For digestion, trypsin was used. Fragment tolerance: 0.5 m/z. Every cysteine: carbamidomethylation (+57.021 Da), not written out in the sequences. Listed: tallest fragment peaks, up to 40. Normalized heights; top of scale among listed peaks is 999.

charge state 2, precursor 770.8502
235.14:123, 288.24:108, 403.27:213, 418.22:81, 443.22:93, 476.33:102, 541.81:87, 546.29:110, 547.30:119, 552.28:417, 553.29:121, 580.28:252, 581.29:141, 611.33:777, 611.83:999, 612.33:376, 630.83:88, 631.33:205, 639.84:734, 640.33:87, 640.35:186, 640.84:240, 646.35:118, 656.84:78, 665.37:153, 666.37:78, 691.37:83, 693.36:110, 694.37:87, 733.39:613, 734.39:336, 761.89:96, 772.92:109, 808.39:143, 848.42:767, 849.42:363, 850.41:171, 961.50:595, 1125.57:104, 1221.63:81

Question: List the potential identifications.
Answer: DFGPYLDSENDIR [near certain, 99%]

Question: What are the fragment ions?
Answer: a2 = 235.14 | y2 = 288.24 | y3 = 403.27 | a5 = 552.28 | b5 = 580.28 | y10++ = 611.33 | y11-H2O++ = 630.83 | y11++ = 639.84 | y5 = 646.35 | a6 = 665.37 | b6 = 693.36 | y6 = 733.39 | y6 iso1 = 734.39 | p-H2O++ = 761.89 | b7 = 808.39 | y7 = 848.42 | y7 iso1 = 849.42 | y8 = 961.50 | y10 = 1221.63

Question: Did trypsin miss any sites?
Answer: Missed cleavages: none.

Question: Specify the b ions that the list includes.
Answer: b5, b6 and b7.

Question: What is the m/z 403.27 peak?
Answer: m/z 403.27 represents y3, namely the last 3 residues (DIR), charge 1+.

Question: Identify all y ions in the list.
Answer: y2, y3, y5, y6, y7, y8, y10 and y11.